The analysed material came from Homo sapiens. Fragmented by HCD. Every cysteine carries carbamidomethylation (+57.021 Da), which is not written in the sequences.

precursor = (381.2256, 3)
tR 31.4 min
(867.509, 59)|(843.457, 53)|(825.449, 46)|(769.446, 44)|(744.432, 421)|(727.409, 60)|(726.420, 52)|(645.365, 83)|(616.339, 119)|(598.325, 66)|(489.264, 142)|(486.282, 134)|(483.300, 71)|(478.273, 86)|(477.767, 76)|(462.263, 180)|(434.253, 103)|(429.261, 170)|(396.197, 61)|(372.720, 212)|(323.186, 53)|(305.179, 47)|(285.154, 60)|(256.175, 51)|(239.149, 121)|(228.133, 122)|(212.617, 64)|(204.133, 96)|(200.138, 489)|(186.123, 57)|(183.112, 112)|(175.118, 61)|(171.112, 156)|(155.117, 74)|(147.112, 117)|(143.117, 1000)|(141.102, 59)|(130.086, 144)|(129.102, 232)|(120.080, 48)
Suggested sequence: GLNIVRPSTGK, 0.99
Modified residues: none
Elemental formula: C49H88N16O15
Explained intensity: 76%
Backbone bonds with an ion: 8 of 10
Protein's organism: Homo sapiens
Neutral mass: 1140.655 Da
Residues the ladder does not order: G1-L2, P7-S8
Peak assignments: 147.112 = y1 | 204.133 = y2 | 305.179 = y3 | 489.264 = y5 | 645.365 = y6 | 323.186 = y6 2+ | 744.432 = y7 | 372.720 = y7 2+ | 429.261 = y8 2+ | 486.282 = y9 2+ | 171.112 = b2 | 285.154 = b3 | 129.102 = y1-H2O | 130.086 = y1-NH3 | 186.123 = y2-H2O | 726.420 = y7-H2O | 727.409 = y7-NH3 | 477.767 = y9-NH3 2+ | 143.117 = a2 | 200.138 = LN-CO internal | 228.133 = LN internal | 256.175 = VR internal | 483.300 = NIVR internal | 478.273 = y9-NH3 2+ M+1